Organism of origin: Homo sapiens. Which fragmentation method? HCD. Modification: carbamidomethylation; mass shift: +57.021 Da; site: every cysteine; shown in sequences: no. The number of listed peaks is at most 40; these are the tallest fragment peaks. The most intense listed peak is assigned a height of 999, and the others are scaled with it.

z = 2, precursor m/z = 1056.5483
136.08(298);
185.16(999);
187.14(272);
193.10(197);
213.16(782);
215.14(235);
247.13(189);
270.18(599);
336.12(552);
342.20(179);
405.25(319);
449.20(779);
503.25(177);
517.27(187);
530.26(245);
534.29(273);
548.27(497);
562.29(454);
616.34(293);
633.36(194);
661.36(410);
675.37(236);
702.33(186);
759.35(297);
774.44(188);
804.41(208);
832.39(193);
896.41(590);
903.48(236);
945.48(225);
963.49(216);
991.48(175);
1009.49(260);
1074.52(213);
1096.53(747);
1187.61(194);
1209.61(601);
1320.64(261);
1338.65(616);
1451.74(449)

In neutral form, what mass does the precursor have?
Using (m/z − 1.00728) × 2, the mass is 2111.082 Da.

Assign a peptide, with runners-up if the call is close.
- VLGYDLLELSLHGPQETLD | near certain

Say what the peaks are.
- immonium Y, 136.08
- a2, 185.16
- int(TL-CO), 187.14
- b2, 213.16
- int(TL), 215.14
- y2, 247.13
- b3, 270.18
- int(GYD), 336.12
- int(DLL), 342.20
- int(LGYD), 449.20
- b5-H2O, 530.26
- b5, 548.27
- a6, 633.36
- b6, 661.36
- y6, 702.33
- y7, 759.35
- b7, 774.44
- y8, 896.41
- b8, 903.48
- y9-H2O, 991.48
- y9, 1009.49
- y10, 1096.53
- y11, 1209.61
- y12-H2O, 1320.64
- y12, 1338.65
- y13, 1451.74